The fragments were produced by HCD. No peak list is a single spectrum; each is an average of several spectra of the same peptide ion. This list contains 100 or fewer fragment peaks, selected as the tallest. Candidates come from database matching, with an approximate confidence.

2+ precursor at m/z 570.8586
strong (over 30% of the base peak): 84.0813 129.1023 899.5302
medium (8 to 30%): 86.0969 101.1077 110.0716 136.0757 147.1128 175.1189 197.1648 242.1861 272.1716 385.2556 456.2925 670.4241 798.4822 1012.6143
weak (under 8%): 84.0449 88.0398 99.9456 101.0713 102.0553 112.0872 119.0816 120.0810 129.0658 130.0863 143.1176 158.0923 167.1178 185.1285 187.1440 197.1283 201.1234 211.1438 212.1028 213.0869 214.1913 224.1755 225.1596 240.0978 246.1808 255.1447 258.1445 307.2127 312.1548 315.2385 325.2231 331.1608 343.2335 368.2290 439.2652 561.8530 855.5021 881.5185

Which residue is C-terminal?
R, arginine.

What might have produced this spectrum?
#1 KITQTLAPLR (0.99)

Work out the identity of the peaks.
175.1189 y1 | 385.2556 y3 | 456.2925 y4 | 670.4241 y6 | 798.4822 y7 | 899.5302 y8 | 1012.6143 y9 | 242.1861 b2 | 343.2335 b3 | 158.0923 y1-NH3 | 368.2290 y3-NH3 | 439.2652 y4-NH3 | 881.5185 y8-H2O | 224.1755 b2-H2O | 225.1596 b2-NH3 | 325.2231 b3-H2O | 101.1077 a1 | 214.1913 a2 | 315.2385 a3 | 561.8530 precursor-H2O 2+ | 185.1285 LA internal | 211.1438 PL internal | 331.1608 TQT internal | 84.0449 immonium Q-NH3 | 84.0813 immonium K-NH3 | 86.0969 immonium L/I | 101.0713 immonium Q | 112.0872 immonium R-NH3

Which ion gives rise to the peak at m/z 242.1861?
m/z 242.1861, ion b2, the first 2 residues (KI), charge 1+.

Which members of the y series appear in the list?
y1, y3, y4, y6, y7, y8 and y9.